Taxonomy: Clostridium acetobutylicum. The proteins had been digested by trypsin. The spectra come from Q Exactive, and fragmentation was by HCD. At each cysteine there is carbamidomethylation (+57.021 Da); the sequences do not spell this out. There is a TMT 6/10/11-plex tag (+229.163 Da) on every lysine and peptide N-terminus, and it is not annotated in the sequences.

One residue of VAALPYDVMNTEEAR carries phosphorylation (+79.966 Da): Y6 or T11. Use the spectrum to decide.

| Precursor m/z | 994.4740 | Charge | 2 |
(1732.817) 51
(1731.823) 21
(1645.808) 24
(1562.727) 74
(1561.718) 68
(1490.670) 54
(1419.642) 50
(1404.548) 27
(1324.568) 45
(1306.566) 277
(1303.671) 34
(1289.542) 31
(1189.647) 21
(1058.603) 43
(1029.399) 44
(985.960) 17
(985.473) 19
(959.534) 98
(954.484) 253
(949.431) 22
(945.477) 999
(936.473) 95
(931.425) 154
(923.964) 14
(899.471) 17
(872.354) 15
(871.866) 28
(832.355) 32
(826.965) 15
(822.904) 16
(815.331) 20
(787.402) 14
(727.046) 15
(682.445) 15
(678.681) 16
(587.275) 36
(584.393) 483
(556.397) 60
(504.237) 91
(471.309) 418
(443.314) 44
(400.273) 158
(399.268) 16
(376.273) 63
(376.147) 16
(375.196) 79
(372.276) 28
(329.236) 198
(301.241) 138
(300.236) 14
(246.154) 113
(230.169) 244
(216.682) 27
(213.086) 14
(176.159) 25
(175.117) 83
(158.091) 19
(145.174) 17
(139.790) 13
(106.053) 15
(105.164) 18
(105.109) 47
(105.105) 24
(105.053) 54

With the modification on T11 there is a fit to b7 at 959.534, y8 at 1029.399 and b8 at 1058.603; with it on Y6 there is not. Modified at T11: VAALPYDVMNT[Phospho]EEAR.

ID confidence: confident
Annotated peaks: y1-NH3 158.091, y1 175.117, cleaved tag 230.169, y2 246.154, a1 301.241, b1 329.236, a2 372.276, y3 375.196, int PYD 376.147, b2 400.273, a3 443.314, b3 471.309, y4 504.237, a4 556.397, b4 584.393, y5-H3PO4 587.275, y7-H3PO4 832.355, y8-H3PO4 931.425, precursor-H3PO4 2+ 945.477, b7 959.534, precursor-NH3 2+ 985.960, y8 1029.399, b8 1058.603, b9 1189.647, b10 1303.671, y11-H3PO4 1306.566, y11 1404.548, y12-H3PO4 1419.642, y14-H3PO4 1561.718, y14-H3PO4 iso1 1562.727